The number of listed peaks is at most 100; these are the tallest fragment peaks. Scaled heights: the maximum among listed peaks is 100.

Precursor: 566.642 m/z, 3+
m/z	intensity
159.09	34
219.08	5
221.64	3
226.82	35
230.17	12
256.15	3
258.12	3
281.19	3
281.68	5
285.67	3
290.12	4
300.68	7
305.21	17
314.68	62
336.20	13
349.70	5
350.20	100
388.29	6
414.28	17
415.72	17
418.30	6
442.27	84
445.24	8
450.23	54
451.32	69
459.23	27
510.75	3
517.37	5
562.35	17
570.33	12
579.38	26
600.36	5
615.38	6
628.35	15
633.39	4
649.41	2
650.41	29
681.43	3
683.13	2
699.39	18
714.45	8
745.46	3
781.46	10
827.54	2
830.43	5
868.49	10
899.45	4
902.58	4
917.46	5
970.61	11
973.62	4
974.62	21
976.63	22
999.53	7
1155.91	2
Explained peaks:
| m/z | ion |
|---|---|
| 451.32 | y1 +K(+304.21) |
| 579.38 | y2 +Q |
| 650.41 | y3 +A |
| 781.46 | y4 +M |
| 868.49 | y5 +S |
| 999.53 | y6 +M |
| 442.27 | b1 +(+304.21)-H |
| 221.64 | b1 2+ |
| 628.35 | b2 +W |
| 314.68 | b2 2+ |
| 699.39 | b3 +A |
| 350.20 | b3 2+ |
| 830.43 | b4 +M |
| 415.72 | b4 2+ |
| 917.46 | b5 +S |
| 459.23 | b5 2+ |
| 562.35 | y2-NH3 |
| 281.68 | y2-NH3 2+ |
| 633.39 | y3-NH3 |
| 899.45 | b5-H2O |
| 450.23 | b5-H2O 2+ |
| 414.28 | a1 |
| 600.36 | a2 |
| 219.08 | internal-MS |
| 258.12 | internal-WA |
| 290.12 | internal-AMS |
| 159.09 | imm W |
| 305.21 | tag ion |
Putative peptide: (+304.21)-HWAMSMAQK(+304.21) (99%)
Mods: a TMTpro tag on the N-terminus and a TMTpro tag on K9 | Formula: C63[13C]14H122N16[15N]4O18S2 | Monoisotopic mass: 1696.9038 Da | Explained intensity: 76% | Bond coverage: 8 of 8 | Neutral mass: 1696.904 Da

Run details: Proteolysis was carried out with trypsin. Acquired on Orbitrap Fusion Lumos.